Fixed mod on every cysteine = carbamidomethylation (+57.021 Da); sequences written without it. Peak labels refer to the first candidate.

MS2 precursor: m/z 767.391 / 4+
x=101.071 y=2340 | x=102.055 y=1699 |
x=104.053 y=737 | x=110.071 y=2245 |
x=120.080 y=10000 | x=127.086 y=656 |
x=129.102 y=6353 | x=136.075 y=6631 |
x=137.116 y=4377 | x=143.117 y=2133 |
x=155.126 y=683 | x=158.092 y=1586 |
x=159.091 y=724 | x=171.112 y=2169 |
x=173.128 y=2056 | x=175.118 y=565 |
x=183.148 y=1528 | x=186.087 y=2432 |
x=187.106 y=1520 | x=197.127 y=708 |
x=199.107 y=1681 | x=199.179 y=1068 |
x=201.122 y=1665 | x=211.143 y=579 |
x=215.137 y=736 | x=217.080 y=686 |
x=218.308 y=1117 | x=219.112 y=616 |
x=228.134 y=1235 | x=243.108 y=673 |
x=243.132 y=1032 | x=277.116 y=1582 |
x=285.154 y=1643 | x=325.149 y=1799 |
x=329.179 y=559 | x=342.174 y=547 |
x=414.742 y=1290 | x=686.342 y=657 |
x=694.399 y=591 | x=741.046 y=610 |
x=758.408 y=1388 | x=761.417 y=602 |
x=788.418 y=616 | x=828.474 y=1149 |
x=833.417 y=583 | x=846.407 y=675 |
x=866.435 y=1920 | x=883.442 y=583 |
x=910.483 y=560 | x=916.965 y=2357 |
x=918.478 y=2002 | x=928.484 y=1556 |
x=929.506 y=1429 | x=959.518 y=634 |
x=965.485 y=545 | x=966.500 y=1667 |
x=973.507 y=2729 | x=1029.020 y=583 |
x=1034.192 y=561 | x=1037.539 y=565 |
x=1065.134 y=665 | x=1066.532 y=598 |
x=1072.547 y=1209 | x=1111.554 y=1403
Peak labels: 120.080 (immonium F) | 973.507 (y17 2+) | 916.965 (y16 2+) | 101.071 (a1) | 866.435 (y15 2+) | 325.149 (b3-NH3) | 102.055 (immonium E) | 285.154 (internal-GLN) | 158.092 (y1-NH3) | 758.408 (y13 2+) | 414.742 (y7 2+) | 828.474 (y7) | 104.053 (immonium M) | 243.108 (b2) | 741.046 (y19 3+) | 1029.020 (y18-NH3 2+) | 175.118 (y1) | 1037.539 (y18 2+) | 342.174 (b3)
Best hit: QNVQVFEFQLTSEEMKAIDGLNRNVR selected as M+1 (0.90)
PTMs: none
Chemical formula: C132H213N39O43S
Explained intensity: 35%
Cleavages seen: 10 of 25
Observed mass: 3065.535 Da (M+1 peak)
Order not fixed by the main ion series: Q1-N2, Q4-E7, S12-E13, E14-D19, G20-V25

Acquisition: This sample is of Homo sapiens origin. The sample: material: cell lysate; method: SILAC, Q Exactive; silac pair: MCF-10A vs MCF-7. Digestion enzyme: trypsin. Fragmentation: HCD.